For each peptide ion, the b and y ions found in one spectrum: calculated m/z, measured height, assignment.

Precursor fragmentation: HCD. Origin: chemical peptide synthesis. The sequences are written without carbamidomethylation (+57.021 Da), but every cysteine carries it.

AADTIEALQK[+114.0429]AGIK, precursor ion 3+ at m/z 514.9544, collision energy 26
143.081 44 b2
147.113 12 y1
258.108 11 b3
260.197 5 y2
315.700 2 y5(2+)
317.218 14 y3
359.156 6 b4
379.730 4 y6(2+)
388.255 17 y4
436.272 7 y7(2+)
471.790 6 y8(2+)
472.240 2 b5
536.311 16 y9(2+)
592.854 24 y10(2+)
601.283 5 b6
630.393 25 y5
643.377 23 y11(2+)
672.320 6 b7
700.891 100 y12(2+)
736.409 34 y13(2+)
758.452 35 y6
785.404 2 b8
871.536 21 y7
942.573 29 y8
1071.616 28 y9
1184.700 2 y10

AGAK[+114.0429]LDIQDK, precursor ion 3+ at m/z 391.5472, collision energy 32
129.066 42 b2
147.113 31 y1
200.103 13 b3
221.624 8 b4(2+)
252.145 4 y4(2+)
262.140 76 y2
390.198 52 y3
442.241 24 b4
487.269 7 y7(2+)
503.282 68 y4
522.788 3 y8(2+)
555.325 7 b5
618.309 100 y5
670.352 14 b6
731.393 69 y6
973.531 3 y7

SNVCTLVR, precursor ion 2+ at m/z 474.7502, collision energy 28
175.119 14 y1
202.082 82 b2
274.187 9 y2
301.151 29 b3
324.679 4 y5(2+)
374.213 13 y6(2+)
387.271 11 y3
431.234 2 y7(2+)
488.319 55 y4
648.350 100 y5
747.418 59 y6
861.461 2 y7

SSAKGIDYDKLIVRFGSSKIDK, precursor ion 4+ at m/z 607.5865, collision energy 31
147.113 100 y1
175.071 18 b2
262.140 24 y2
375.224 6 y3
497.640 24 y13(3+)
519.291 12 y9(2+)
544.309 18 b6
568.825 18 y10(2+)
584.321 24 b16(3+)
589.806 18 b11(2+)
590.351 47 y5
625.367 53 y11(2+)
628.679 12 y16(3+)
646.348 18 b12(2+)
659.336 35 b7
666.374 6 y17(3+)
677.383 24 y6
681.909 94 y12(2+)
685.041 18 b19(3+)
685.381 59 y18(3+)
722.735 24 b20(3+)
728.079 24 y19(3+)
734.404 6 y7
745.956 29 y13(2+)
751.758 12 y20(3+)
761.078 18 b21(3+)
803.470 29 y14(2+)
822.399 12 b8
847.467 12 b15(2+)
937.426 12 b9
942.515 18 y16(2+)
1027.568 18 y18(2+)

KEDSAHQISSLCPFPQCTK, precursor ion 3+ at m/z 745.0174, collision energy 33
147.113 7 y1
248.160 2 y2
258.145 2 b2
266.124 2 b5(2+)
317.155 2 y5(2+)
334.654 5 b6(2+)
398.683 33 b7(2+)
408.191 15 y3
439.215 7 y7(2+)
455.225 9 b8(2+)
498.741 8 b9(2+)
519.231 10 y8(2+)
531.241 2 b5
536.250 4 y4
542.257 13 b10(2+)
598.799 8 b11(2+)
633.302 100 y5
668.300 18 b6
678.814 6 b12(2+)
727.341 5 b13(2+)
780.371 13 y6
796.358 10 b7
877.424 68 y7
909.442 8 b8
1037.454 13 y8
1150.538 3 y9
1196.591 9 b11
1237.570 3 y10
1324.602 5 y11
1356.621 4 b12

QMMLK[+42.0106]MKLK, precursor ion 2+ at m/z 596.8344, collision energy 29
147.113 37 y1
260.106 24 b2
260.197 30 y2
388.292 19 y3
391.147 13 b3
401.765 12 y6(2+)
467.285 25 y7(2+)
504.231 5 b4
519.332 51 y4
523.782 4 b8(2+)
532.805 13 y8(2+)
689.438 64 y5
802.522 53 y6
933.562 100 y7
1046.556 5 b8

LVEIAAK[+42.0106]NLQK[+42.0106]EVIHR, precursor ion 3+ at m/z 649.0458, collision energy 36
175.119 44 y1
213.160 74 b2
312.178 62 y2
342.202 37 b3
425.262 40 y3
524.330 25 y4
589.836 8 y9(2+)
653.373 31 y5
674.888 13 y10(2+)
710.407 26 y11(2+)
745.926 13 y12(2+)
802.468 8 y13(2+)
823.478 56 y6
951.537 74 y7
1064.621 45 y8
1178.664 100 y9
1348.770 27 y10

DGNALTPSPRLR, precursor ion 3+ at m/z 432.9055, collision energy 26
173.056 9 b2
175.119 5 y1
287.099 16 b3
314.698 2 y5(2+)
358.136 8 b4
363.224 47 y6(2+)
413.748 100 y7(2+)
470.290 69 y8(2+)
505.809 65 y9(2+)
541.357 1 y4
562.830 23 y10(2+)
591.341 3 y11(2+)
628.389 1 y5
725.442 7 y6
826.489 1 y7

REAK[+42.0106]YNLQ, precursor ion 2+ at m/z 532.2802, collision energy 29
147.076 85 y1
260.160 33 y2
264.150 10 b4(2+)
286.151 3 b2
345.682 6 b5(2+)
357.188 8 b3
402.704 16 b6(2+)
459.246 55 b7(2+)
527.294 66 b4
537.267 2 y4
690.357 30 b5
707.372 4 y5
804.400 100 b6
917.484 70 b7

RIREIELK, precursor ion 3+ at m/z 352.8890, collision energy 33
147.113 60 y1
213.650 6 b3(2+)
260.197 32 y2
270.192 4 b2
278.172 46 b4(2+)
334.714 17 b5(2+)
389.239 9 y3
399.235 100 b6(2+)
455.777 6 b7(2+)
668.420 2 b5
797.463 3 b6